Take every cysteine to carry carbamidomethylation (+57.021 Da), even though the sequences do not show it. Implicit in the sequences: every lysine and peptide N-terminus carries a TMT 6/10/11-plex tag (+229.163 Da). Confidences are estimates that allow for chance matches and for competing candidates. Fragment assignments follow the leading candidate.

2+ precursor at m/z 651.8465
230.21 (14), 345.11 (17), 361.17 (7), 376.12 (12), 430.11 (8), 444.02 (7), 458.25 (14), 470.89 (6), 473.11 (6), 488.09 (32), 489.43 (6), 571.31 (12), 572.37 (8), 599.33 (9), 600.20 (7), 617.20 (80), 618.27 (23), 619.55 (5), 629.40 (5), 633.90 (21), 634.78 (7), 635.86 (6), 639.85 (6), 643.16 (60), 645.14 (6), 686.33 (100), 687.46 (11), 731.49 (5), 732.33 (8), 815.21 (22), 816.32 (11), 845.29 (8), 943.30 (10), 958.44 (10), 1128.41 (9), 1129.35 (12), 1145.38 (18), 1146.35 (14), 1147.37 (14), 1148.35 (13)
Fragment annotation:
345.11: b1
430.11: a2
458.25: b2
488.09: y4
571.31: b3
599.33: y5-H2O
617.20: y5
618.27: y5 M+1
643.16: parent-H2O++
686.33: b4
687.46: b4 M+1
732.33: y6
815.21: b5
816.32: b5 M+1
845.29: y7
943.30: b6
958.44: y8
1128.41: b8
Call: DIIDEQGQR - 0.99
Modified residues: only the fixed ones; Formula: C51[13C]4H92N15[15N]O20; Calculated monoisotopic mass: 1301.6778 Da; Precursor error: +0.5 ppm; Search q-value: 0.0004; Species: Mus musculus; Observed mass: 1301.678 Da; Order not fixed by the main ion series: G7-Q8

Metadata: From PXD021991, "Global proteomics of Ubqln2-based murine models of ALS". Organisms in this study: Homo sapiens and Mus musculus. Sample details: material: hippocampus; tmt channels: Ubqln2 knockout and wild type littermates mixed; method: TMT10-plex SPS-MS3, Orbitrap Fusion; fraction: 5. The peptides result from digestion with trypsin. Fragmented using CID. Fragment m/z values are accurate only to about 0.5.